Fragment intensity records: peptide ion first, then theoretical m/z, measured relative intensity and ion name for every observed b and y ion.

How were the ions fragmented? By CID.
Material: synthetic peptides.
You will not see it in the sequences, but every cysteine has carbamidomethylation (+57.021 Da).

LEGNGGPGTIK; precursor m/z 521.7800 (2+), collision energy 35
243.134 40 = b2
258.163 2 = y5^2+
260.197 13 = y2
300.155 5 = b3
315.184 1 = y7^2+
361.245 1 = y3
372.206 2 = y8^2+
400.717 3 = y9^2+
414.198 11 = b4
418.266 2 = y4
465.238 19 = y10^2+
471.220 5 = b5
515.319 22 = y5
572.340 12 = y6
629.362 18 = y7
682.315 1 = b8
743.405 6 = y8
783.363 13 = b9
800.426 100 = y9
896.447 8 = b10
929.469 5 = y10

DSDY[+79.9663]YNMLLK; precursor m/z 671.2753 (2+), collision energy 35
203.066 2 = b2
260.197 17 = y2
318.093 7 = b3
373.281 27 = y3
391.217 2 = y6^2+
504.321 20 = y4
512.732 3 = y7^2+
561.123 32 = b4
570.246 100 = y8^2+
613.762 24 = y9^2+
618.364 49 = y5
724.186 10 = b5
781.428 75 = y6
838.229 7 = b6
969.270 18 = b7
1024.457 41 = y7
1082.354 19 = b8
1139.484 30 = y8
1195.438 27 = b9

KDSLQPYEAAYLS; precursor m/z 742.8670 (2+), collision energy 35
219.134 2 = y2
244.129 3 = b2
382.197 3 = y3
444.245 7 = b4
524.271 3 = y5
552.272 4 = b10^2+
572.304 50 = b5
633.804 35 = b11^2+
653.314 2 = y6
669.357 1 = b6
690.346 100 = b12^2+
832.420 3 = b7
913.430 37 = y8
961.463 8 = b8
1032.500 3 = b9
1041.489 3 = y9
1103.537 14 = b10
1266.600 20 = b11